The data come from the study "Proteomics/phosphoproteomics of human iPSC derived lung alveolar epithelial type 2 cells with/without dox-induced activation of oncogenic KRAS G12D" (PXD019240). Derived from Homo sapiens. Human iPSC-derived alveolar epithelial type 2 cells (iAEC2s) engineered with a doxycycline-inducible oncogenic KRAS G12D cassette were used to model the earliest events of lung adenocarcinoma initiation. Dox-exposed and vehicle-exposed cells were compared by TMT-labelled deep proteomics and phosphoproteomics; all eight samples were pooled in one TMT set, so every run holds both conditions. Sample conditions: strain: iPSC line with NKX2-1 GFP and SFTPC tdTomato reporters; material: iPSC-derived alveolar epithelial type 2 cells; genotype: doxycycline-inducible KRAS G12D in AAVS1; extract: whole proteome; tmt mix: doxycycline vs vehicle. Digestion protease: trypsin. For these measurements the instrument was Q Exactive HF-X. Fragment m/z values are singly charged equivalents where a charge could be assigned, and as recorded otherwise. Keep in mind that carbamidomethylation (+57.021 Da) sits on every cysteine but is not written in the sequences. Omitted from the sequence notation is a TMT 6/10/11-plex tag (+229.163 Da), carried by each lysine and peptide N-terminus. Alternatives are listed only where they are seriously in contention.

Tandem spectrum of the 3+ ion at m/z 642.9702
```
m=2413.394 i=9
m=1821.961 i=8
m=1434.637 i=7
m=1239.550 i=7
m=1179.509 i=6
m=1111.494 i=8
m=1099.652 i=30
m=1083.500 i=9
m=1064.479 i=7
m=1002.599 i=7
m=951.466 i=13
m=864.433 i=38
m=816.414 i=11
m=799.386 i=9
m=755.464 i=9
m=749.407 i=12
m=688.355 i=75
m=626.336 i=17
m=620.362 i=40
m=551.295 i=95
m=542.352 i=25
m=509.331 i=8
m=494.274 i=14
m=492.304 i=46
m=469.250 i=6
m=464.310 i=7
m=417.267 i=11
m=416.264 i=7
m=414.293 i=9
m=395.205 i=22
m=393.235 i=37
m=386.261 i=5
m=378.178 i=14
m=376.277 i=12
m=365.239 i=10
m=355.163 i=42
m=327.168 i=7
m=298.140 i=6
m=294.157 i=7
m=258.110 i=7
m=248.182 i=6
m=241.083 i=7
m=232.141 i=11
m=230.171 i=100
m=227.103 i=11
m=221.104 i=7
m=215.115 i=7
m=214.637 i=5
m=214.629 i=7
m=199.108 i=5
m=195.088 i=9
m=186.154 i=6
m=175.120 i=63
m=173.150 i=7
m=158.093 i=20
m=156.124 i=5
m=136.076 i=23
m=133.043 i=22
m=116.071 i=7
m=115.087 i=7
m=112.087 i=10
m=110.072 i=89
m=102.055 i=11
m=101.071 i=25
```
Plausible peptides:
* YVQEDSCQHGVYGR, probability 99%
PTMs: only the fixed ones; Explained intensity: 73%; Bonds covered: 13 of 13; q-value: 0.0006; Protein: Myotubularin-related protein 12 (MTMR12, Q9C0I1); Position in protein: 61-74; Order not shown by the fragments: none
Identified fragments:
101.07 → imm Q
102.06 → imm E
110.07 → imm H
112.09 → imm R-NH3
133.04 → imm C(cam)
136.08 → imm Y
158.09 → y1-NH3
175.12 → y1
195.09 → internal-HG
215.12 → y2-NH3
230.17 → whole tag
232.14 → y2
258.11 → internal-QE
294.16 → internal-HGV
365.24 → a1
378.18 → y3-NH3
393.24 → b1
395.21 → y3
464.31 → a2
492.30 → b2
494.27 → y4
551.30 → y5
620.36 → b3
688.36 → y6
749.41 → b4
799.39 → y7-NH3
816.41 → y7
864.43 → b5
951.47 → b6
1083.50 → a7
1111.49 → b7
1239.55 → b8